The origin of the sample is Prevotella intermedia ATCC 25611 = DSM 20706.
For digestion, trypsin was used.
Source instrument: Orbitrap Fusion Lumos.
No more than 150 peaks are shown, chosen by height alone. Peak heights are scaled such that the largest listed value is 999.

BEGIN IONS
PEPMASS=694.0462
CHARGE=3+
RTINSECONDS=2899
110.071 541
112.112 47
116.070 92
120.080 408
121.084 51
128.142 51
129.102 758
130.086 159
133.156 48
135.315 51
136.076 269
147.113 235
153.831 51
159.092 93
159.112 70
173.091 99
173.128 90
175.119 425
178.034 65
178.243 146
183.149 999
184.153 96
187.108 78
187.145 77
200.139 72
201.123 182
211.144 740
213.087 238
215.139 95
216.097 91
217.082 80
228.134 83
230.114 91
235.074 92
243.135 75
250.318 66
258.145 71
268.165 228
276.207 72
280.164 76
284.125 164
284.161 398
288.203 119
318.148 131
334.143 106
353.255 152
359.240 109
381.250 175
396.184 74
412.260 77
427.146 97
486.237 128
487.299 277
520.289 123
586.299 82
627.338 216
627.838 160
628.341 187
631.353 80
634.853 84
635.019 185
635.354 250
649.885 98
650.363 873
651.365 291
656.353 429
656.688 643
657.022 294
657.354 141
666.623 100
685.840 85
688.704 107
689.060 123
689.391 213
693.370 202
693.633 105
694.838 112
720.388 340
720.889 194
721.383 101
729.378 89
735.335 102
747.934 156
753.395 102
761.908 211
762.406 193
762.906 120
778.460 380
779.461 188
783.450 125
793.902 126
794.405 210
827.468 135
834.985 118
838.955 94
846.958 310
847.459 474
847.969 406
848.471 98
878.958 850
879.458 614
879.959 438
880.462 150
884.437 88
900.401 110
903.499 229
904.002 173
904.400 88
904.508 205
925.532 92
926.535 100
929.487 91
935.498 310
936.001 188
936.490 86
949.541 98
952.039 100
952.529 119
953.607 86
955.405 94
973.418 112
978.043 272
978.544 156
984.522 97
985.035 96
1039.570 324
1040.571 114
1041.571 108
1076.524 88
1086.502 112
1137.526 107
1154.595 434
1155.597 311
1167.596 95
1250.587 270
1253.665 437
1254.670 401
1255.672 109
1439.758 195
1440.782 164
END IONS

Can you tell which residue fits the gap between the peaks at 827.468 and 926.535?
With a residue mass of 99.068, valine (V) matches the gap of 99.067.

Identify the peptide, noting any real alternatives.
LPIGLM(ox)SVVDNFKYQALR 0.99

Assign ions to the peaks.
{"120.08": "F immonium", "121.08": "F immonium 13C", "136.08": "Y immonium", "159.11": "internal-SV-CO", "175.12": "y1", "183.15": "a2", "184.15": "a2 13C", "187.11": "internal-SV", "211.14": "b2", "235.07": "internal-M(ox)S", "268.17": "internal-PIG", "288.20": "y2", "318.15": "internal-GLM(ox)", "334.14": "internal-M(ox)SV", "353.26": "a4", "359.24": "y3", "381.25": "b4", "487.30": "y4", "520.29": "y8(2+)", "627.34": "y10(2+)", "627.84": "y10(2+) 13C", "628.34": "y10(2+) 13C2", "650.36": "y5", "651.37": "y5 13C", "656.35": "y17(3+)", "656.69": "y17(3+) 13C", "657.02": "y17(3+) 13C2", "657.35": "y17(3+) 13C3", "720.39": "y12(2+)", "720.89": "y12(2+) 13C", "761.91": "y13-CH4SO(2+)", "762.41": "y13-CH4SO(2+) 13C", "762.91": "y13-CH4SO(2+) 13C2", "778.46": "y6", "779.46": "y6 13C", "793.90": "y13(2+)", "794.41": "y13(2+) 13C", "827.47": "b8", "846.96": "y15-CH4SO(2+)", "847.46": "y15-CH4SO(2+) 13C", "878.96": "y15(2+)", "879.46": "y15(2+) 13C", "879.96": "y15(2+) 13C2", "880.46": "y15(2+) 13C3", "903.50": "y16-CH4SO(2+)", "904.00": "y16-CH4SO(2+) 13C", "904.51": "y16-CH4SO(2+) 13C2", "925.53": "y7", "926.54": "b9", "935.50": "y16(2+)", "936.00": "y16(2+) 13C", "1039.57": "y8", "1040.57": "parent(2+)", "1154.60": "y9", "1155.60": "y9 13C", "1253.67": "y10", "1254.67": "y10 13C", "1255.67": "y10 13C2", "1439.76": "y12"}